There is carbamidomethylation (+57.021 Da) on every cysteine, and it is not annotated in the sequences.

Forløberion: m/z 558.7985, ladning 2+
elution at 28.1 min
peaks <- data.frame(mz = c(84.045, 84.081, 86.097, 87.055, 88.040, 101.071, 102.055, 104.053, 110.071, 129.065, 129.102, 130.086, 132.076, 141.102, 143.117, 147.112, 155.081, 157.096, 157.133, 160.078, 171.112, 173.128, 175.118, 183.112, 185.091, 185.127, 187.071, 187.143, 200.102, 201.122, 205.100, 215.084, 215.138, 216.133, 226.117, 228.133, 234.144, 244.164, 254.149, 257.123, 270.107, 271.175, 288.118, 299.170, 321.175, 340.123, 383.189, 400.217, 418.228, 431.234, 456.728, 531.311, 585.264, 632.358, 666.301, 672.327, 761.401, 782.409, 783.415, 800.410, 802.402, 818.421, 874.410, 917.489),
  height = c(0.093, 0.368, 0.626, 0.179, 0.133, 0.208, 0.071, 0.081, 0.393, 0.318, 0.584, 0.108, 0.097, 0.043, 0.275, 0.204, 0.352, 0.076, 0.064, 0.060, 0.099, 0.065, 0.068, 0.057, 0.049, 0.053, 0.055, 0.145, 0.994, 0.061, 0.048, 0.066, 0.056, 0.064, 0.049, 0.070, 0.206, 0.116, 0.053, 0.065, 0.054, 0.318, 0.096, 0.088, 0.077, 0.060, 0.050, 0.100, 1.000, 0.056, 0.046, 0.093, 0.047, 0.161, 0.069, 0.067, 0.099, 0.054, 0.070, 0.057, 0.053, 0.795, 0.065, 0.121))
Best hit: AGAVGETLPSSK
Reliability: 99%
Error: +0.2 ppm
Backbone bonds with an ion: 10 of 11
Source protein: Uncharacterized LOC115587419 (LOC115587419, A0A671W5H9)
Protein positions: 95-106
Species: Sparus aurata
Precursor neutral mass: 1115.582 Da
Peak identities: 84.045 is imm. E-18 | 84.081 is imm. K-17 | 86.097 is imm. L/I | 101.071 is a2 | 102.055 is imm. E | 129.065 is b2 | 129.102 is y1-18 | 130.086 is y1-17 | 143.117 is int. AV-28 | 147.112 is y1 | 157.096 is int. VG | 171.112 is int. AV | 185.091 is int. PS | 187.071 is int. GE | 187.143 is int. TL-28 | 200.102 is b3 | 215.138 is int. TL | 216.133 is y2-18 | 228.133 is int. GAV | 234.144 is y2 | 270.107 is int. GET-18 | 271.175 is a4 | 288.118 is int. GET | 299.170 is b4 | 321.175 is y3 | 400.217 is y4-18 | 418.228 is y4 | 531.311 is y5 | 632.358 is y6 | 761.401 is y7 | 800.410 is y8-18 | 818.421 is y8 | 917.489 is y9

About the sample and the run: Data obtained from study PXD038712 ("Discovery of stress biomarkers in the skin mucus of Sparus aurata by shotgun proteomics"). Organism: Sparus aurata. The sample: material: skin mucus; treatment: hypoxia. Cleaved with trypsin. Spectra from Q Exactive.